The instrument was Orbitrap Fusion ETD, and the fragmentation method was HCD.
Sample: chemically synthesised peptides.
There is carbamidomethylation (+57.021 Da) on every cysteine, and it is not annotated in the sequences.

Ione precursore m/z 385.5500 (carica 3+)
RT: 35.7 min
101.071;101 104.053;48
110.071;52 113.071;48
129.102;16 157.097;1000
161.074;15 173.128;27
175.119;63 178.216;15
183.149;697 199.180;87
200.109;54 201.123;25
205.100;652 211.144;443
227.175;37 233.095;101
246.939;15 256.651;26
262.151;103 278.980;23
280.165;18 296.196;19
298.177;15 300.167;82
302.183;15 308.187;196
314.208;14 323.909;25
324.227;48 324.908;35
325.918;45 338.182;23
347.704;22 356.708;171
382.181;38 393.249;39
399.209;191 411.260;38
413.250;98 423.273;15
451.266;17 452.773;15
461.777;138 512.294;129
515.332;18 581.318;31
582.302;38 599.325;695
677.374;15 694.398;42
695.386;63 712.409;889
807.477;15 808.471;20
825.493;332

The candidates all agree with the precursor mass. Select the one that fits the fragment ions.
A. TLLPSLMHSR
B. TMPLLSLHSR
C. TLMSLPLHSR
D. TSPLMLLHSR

Option: B; peptide: TMPLLSLHSR. Count the b and y ions that match: 5 for A, 14 for B, 6 for C and 6 for D.

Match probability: 0.99
Peak assignments:
- 175.119: y1 +R
- 262.151: y2 +S
- 399.209: y3 +H
- 200.109: y3++
- 512.294: y4 +L
- 256.651: y4++
- 599.325: y5 +S
- 300.167: y5++
- 712.409: y6 +L
- 356.708: y6++
- 825.493: y7 +L
- 413.250: y7++
- 461.777: y8++ +P
- 308.187: y8+++
- 233.095: b2 +TM
- 382.181: y3-NH3
- 581.318: y5-H2O
- 582.302: y5-NH3
- 694.398: y6-H2O
- 695.386: y6-NH3
- 347.704: y6-H2O++
- 807.477: y7-H2O
- 808.471: y7-NH3
- 452.773: y8-H2O++
- 205.100: a2
- 173.128: internal LS-CO
- 183.149: internal PL-CO
- 199.180: internal LL-CO
- 201.123: internal LS
- 211.144: internal PL
- 227.175: internal LL
- 296.196: internal LLS-H2O
- 314.208: internal LLS
- 324.227: internal PLL
- 338.182: internal SLH
- 411.260: internal PLLS
- 451.266: internal LSLH
- 104.053: M immonium
- 110.071: H immonium